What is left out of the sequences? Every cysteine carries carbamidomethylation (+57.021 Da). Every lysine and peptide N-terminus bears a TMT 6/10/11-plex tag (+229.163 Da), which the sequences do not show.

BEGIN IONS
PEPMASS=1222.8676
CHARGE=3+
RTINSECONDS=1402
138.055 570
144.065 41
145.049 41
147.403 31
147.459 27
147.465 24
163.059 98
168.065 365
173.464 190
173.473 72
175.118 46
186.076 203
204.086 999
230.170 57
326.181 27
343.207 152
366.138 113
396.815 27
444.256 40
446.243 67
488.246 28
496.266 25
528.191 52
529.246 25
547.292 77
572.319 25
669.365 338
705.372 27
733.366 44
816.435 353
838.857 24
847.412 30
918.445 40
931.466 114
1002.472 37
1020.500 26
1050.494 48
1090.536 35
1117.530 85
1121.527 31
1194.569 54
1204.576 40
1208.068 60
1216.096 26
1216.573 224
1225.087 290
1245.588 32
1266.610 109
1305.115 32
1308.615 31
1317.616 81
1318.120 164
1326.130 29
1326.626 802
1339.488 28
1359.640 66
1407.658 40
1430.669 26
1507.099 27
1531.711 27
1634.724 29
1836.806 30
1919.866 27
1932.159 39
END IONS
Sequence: SETWN[+1216.4229]ATANQWDFPQTPAR with an M+1 precursor 0.90
Modified residues: an N-glycan of composition HexNAc2Hex5 on N5; Molecular formula: C152[13C]4H234N31[15N]O69; Intensity explained: 75%; From protein: Putative cell wall protein (CTHT_0072510, G0SFX7); Neutral mass: 3665.581 Da (M+1 peak); Residues the ladder does not order: S1-E2, P17-A18
Ion assignments:
m/z 138.055: ox HexNAc fragment
m/z 144.065: ox HexNAc fragment
m/z 168.065: ox HexNAc-2H2O
m/z 175.118: y1+
m/z 186.076: ox HexNAc-H2O
m/z 204.086: ox HexNAc
m/z 230.170: intact tag
m/z 326.181: y3-NH3+
m/z 343.207: y3+
m/z 366.138: ox HexHexNAc
m/z 444.256: y4+
m/z 446.243: b2+
m/z 528.191: ox Hex2HexNAc
m/z 547.292: b3+
m/z 572.319: y5+
m/z 669.365: y6+
m/z 705.372: a4+
m/z 733.366: b4+
m/z 816.435: y7+
m/z 847.412: b5+
m/z 918.445: b6+
m/z 931.466: y8+
m/z 1002.472: y17++
m/z 1090.536: b8+
m/z 1117.530: y9+
m/z 1204.576: b9+
m/z 1225.087: Y0++
m/z 1245.588: y10+
m/z 1326.626: Y1++
m/z 1359.640: y11+
m/z 1430.669: y12+
m/z 1531.711: y13+

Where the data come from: Sampled organism(s): Thermochaetoides thermophila. The proteins underwent trypsin digestion. Note that the data were acquired on Q Exactive Plus with HCD fragmentation.